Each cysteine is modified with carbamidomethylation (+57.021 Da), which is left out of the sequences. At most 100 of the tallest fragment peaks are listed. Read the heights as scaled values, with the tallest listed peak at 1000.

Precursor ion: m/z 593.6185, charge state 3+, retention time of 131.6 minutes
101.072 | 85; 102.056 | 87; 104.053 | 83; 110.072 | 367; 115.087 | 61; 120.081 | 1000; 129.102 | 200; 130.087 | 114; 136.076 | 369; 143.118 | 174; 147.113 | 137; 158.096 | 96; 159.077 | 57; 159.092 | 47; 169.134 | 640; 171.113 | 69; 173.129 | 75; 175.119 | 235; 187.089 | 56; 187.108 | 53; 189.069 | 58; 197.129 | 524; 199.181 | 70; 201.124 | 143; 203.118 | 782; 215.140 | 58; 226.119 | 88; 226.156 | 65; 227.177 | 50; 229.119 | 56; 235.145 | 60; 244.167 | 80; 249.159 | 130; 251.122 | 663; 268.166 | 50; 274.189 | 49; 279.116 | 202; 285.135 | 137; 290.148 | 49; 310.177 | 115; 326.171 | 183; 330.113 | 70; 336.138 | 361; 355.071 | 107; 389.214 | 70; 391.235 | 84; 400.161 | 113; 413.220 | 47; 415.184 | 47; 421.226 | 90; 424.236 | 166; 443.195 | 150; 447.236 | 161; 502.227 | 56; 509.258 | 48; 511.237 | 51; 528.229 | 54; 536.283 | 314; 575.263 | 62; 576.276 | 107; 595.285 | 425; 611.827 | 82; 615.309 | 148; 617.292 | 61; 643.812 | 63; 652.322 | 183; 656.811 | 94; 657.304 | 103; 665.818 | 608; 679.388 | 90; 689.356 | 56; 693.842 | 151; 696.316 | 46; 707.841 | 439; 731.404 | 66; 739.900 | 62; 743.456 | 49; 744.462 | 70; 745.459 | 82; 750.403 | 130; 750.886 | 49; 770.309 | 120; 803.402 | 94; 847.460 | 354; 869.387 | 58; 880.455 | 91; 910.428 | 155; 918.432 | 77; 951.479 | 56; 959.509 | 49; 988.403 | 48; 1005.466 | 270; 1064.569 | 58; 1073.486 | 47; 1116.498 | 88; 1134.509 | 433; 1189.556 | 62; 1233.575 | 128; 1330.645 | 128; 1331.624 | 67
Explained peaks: imm(E) (102.06); imm(M) (104.05); imm(H) (110.07); imm(F) (120.08); y1-H2O (129.10); y1-NH3 (130.09); imm(Y) (136.08); y1 (147.11); a2 (251.12); int. GLP (268.17); b2 (279.12); y2 (310.18); int. PVE (326.17); b3 (336.14); y3 (447.24); int. PVESD (528.23); y4 (576.28); y10(2+) (617.29); y11-H2O(2+) (656.81); y11-NH3(2+) (657.30); y11(2+) (665.82); y5 (689.36); y6 (803.40); y7 (918.43); y8 (1005.47); y9-H2O (1116.50); y9 (1134.51); y10 (1233.58)
Peptide call: FMGLPVESDNLEHYK (prob. 0.99)
Modified residues: none | Molecular formula: C80H119N19O25S | Precursor mass error: -0.5 ppm | Intensity explained: 41% | Protein's organism: Gallus gallus | Neutral mass: 1777.834 Da | Order not shown by the fragments: F1-M2
Probable second peptide in the scan: FHDPDSAVVAQHLTNTVFVDR (4+, m/z 592.80): y1 (175.12); b2 (285.14); y2 (290.15); y3 (389.21); b3 (400.16); y4 (536.28); b7 (770.31); y9 (1064.57)

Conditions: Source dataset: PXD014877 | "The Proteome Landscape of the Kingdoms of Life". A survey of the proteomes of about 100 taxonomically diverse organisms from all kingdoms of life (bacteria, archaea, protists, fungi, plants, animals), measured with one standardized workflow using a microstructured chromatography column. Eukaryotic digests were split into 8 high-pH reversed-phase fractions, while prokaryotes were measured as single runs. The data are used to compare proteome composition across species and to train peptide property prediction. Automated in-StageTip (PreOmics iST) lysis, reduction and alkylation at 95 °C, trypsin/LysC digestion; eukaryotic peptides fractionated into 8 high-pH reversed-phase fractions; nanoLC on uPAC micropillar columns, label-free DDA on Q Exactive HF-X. Protein cleavage by trypsin. Fragmented using HCD.